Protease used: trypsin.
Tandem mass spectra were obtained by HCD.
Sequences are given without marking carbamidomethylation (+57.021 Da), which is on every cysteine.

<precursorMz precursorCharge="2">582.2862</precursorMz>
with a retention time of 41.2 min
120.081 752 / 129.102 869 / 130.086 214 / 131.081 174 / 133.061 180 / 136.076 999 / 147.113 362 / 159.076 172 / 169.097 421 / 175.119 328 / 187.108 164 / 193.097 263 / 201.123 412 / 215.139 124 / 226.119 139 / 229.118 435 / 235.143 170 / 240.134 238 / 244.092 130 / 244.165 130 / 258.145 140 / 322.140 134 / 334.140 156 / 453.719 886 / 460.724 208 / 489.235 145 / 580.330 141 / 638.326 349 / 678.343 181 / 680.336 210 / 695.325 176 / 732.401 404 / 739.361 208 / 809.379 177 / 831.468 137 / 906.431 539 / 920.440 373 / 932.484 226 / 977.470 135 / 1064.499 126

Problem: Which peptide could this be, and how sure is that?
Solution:
1) VSAPEEQFTR (99%)

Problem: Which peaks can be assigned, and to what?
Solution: 453.719 y7(2+); 120.081 immonium F; 906.431 y7; 169.097 b2-H2O; 175.119 y1; 240.134 b3-H2O; 680.336 y5; 809.379 y6; 187.108 b2; 489.235 y8(2+); 258.145 b3; 977.470 y8; 1064.499 y9

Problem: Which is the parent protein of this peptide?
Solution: Protein O-glucosyltransferase 2 (POGLUT2, Q6UW63), residues 75 to 84.

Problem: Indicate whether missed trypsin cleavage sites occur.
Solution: None were missed.